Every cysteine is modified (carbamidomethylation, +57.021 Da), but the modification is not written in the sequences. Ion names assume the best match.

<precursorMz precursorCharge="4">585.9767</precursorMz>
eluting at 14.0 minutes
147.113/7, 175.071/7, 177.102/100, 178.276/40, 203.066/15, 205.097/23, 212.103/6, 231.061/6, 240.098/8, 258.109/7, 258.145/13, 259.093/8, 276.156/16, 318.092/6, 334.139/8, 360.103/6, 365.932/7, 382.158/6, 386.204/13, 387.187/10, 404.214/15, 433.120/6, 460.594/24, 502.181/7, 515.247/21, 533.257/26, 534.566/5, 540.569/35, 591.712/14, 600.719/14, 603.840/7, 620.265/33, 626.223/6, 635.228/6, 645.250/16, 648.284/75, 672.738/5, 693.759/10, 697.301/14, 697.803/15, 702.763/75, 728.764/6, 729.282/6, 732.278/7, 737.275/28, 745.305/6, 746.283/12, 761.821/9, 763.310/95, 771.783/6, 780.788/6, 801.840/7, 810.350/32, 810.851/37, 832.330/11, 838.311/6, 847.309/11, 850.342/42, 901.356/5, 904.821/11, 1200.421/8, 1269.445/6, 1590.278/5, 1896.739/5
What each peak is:
147.113: y_1
276.156: y_2
404.214: y_3
533.257: y_4
648.284: y_5
763.310: y_6
382.158: y_6^2
850.342: y_7
205.097: b_2
334.139: b_3
729.282: b_6
645.250: b_11^2
702.763: b_12^2
746.283: b_13^2
847.309: b_15^2
904.821: b_16^2
258.145: y_2-H2O
386.204: y_3-H2O
387.187: y_3-NH3
515.247: y_4-H2O
745.305: y_6-H2O
832.330: y_7-H2O
693.759: b_12-H2O^2
737.275: b_13-H2O^2
780.788: b_14-H2O^2
838.311: b_15-H2O^2
177.102: a_2
175.071: internal SS
203.066: internal DS
231.061: internal DD
240.098: internal EQ-H2O
258.109: internal EQ
259.093: internal EE
318.092: internal DSD
360.103: internal DDE
433.120: internal DSDD
502.181: internal DEQE
Leading candidate: GFEEEHKDSDDDSSDDEQEK (confidence 99%)
Elemental formula: C92H133N25O47
Calculated mass: 2339.8786 Da
Precursor error: -0.4 ppm
Backbone bonds with an ion: 12 of 19
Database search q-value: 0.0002
Measured neutral mass: 2339.878 Da
Order taken from the database: G1-F2, E4-H6, K7-D11

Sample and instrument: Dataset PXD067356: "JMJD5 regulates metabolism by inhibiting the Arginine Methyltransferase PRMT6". The study's record names Homo sapiens and Mus musculus. Recorded for this sample: genotype: JMJD5 catalytically dead mutant. The digestion used trypsin. The spectra come from Orbitrap Fusion Lumos, and fragmentation was by HCD.